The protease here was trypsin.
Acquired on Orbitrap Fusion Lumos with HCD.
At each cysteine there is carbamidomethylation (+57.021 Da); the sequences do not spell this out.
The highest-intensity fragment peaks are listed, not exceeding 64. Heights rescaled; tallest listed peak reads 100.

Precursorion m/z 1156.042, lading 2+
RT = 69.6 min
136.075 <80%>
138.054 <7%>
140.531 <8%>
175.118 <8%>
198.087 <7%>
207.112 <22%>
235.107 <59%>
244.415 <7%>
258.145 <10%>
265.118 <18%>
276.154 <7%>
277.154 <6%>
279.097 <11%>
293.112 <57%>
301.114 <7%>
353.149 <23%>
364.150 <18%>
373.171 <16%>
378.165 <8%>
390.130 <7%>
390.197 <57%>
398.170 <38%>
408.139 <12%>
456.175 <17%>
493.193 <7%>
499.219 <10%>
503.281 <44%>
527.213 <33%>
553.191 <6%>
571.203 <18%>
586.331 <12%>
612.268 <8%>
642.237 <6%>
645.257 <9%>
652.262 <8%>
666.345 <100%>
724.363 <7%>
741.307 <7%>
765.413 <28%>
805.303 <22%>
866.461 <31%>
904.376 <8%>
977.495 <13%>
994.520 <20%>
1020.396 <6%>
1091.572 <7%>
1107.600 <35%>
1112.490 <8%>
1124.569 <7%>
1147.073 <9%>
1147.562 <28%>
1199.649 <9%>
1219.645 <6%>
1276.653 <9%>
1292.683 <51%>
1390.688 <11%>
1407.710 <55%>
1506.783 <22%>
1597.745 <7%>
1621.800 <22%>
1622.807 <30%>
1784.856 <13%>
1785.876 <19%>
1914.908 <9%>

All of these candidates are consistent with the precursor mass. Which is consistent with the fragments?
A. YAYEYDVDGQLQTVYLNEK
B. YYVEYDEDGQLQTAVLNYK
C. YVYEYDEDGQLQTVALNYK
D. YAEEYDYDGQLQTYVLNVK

Pick A, YAYEYDVDGQLQTVYLNEK. For the b and y ions, the match counts are 18 for A, 0 for B, 0 for C and 3 for D.

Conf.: 99%
Annotated peaks:
- imm Y, 136.075
- a2, 207.112
- b2, 235.107
- y2-H2O, 258.145
- internal-YE-CO, 265.118
- y2, 276.154
- internal-YL, 277.154
- internal-YD, 279.097
- internal-YE, 293.112
- internal-DGQ, 301.114
- internal-AYE, 364.150
- y3-NH3, 373.171
- internal-YDV, 378.165
- internal-EYD-H2O, 390.130
- y3, 390.197
- b3, 398.170
- internal-EYD, 408.139
- internal-YEY, 456.175
- internal-YDVD, 493.193
- a4, 499.219
- y4, 503.281
- b4, 527.213
- internal-YEYD, 571.203
- y5, 666.345
- y6, 765.413
- b6, 805.303
- y7, 866.461
- b7, 904.376
- y8-NH3, 977.495
- y8, 994.520
- y9, 1107.600
- y11, 1292.683
- y12-NH3, 1390.688
- y12, 1407.710
- y13, 1506.783
- y14, 1621.800
- y14 iso1, 1622.807
- y15, 1784.856